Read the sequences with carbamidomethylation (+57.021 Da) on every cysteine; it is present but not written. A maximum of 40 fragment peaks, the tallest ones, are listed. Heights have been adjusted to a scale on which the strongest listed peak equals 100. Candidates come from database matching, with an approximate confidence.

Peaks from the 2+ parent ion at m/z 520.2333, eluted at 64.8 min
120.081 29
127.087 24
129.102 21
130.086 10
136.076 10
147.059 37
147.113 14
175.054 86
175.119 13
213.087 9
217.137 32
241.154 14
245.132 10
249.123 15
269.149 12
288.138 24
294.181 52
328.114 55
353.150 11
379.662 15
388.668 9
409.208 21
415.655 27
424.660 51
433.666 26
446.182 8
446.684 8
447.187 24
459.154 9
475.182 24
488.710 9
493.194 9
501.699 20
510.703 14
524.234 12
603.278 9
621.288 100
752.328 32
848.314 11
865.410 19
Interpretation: (carb)-MLMPDDFK
Probability correct: 0.99
Mods: carbamylation on the N-terminus; Calculated monoisotopic mass: 1038.4514 Da; Explained intensity: 65%; Backbone bonds with an ion: 7 of 7; Neutral mass: 1038.452 Da; Order taken from the database: none
Marked peaks: 621.288: y5+, 175.054: b1+, 328.114: int. PDD, 294.181: y2+, 147.059: a1+, 217.137: int. LM-CO, 752.328: y6+, 120.081: imm F, 475.182: int. PDDF, 288.138: b2+, 409.208: y3+, 129.102: y1-H2O+, 865.410: y7+, 147.113: y1+, 524.234: y4+, 245.132: int. LM, 130.086: y1-NH3+, 603.278: y5-H2O+, 459.154: int. MPDD, 213.087: int. PD

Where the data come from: Species sampled: Homo sapiens. The sample: clinical group: histologically normal; time: adult; material: CD4+ T cells; extract: basic reversed-phase peptide fractionation; method: basic reversed-phase fractionation, LTQ Orbitrap Elite; fraction: 06. Note that fragmentation was by HCD.